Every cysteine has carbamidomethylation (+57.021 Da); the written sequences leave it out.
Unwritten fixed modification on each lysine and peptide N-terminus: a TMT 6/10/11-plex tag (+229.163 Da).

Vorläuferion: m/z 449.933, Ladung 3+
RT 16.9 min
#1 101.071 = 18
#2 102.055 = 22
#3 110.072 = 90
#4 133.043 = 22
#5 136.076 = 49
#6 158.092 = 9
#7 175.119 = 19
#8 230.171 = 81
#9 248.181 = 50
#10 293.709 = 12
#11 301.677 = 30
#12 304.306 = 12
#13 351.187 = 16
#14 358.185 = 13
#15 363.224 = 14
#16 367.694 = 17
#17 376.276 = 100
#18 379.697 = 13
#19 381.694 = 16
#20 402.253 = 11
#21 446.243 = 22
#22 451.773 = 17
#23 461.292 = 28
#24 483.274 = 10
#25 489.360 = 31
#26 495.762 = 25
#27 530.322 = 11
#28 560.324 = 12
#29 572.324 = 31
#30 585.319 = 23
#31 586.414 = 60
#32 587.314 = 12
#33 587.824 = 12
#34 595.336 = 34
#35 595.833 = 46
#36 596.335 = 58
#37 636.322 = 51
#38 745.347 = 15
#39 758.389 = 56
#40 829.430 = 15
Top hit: TDRCPLK (99%)
Elemental formula: C52[13C]8H104N14[15N]2O16S; Calculated mass: 1346.7746 Da; Intensity explained: 36%; Backbone bonds with an ion: 5 of 6; Protein: Mitochondrial ribosomal protein S35 (Mrps35, A0ABK0LF84); Residues: 206-212; Protein's organism: Rattus norvegicus; Neutral mass: 1346.777 Da; Stretches of unproven order: T1-D2
Peak assignments: 133.04 [imm. C(cam)] | 230.17 [tag ion] | 293.71 [y3^2] | 301.68 [b3^2] | 376.28 [y1] | 381.69 [b4^2] | 446.24 [b2] | 451.77 [y5^2] | 489.36 [y2] | 585.32 [b3-NH3] | 586.41 [y3] | 745.35 [b4-NH3]

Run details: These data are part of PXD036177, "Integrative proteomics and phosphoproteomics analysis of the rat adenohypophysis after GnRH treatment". The biological source of the sample is Rattus norvegicus. The sample: material: adenohypophysis; multiplexed conditions: negative control and GnRH (gonadorelin) treated. Digestion of the proteins employed trypsin. Note that the data were acquired on Q Exactive HF with HCD fragmentation.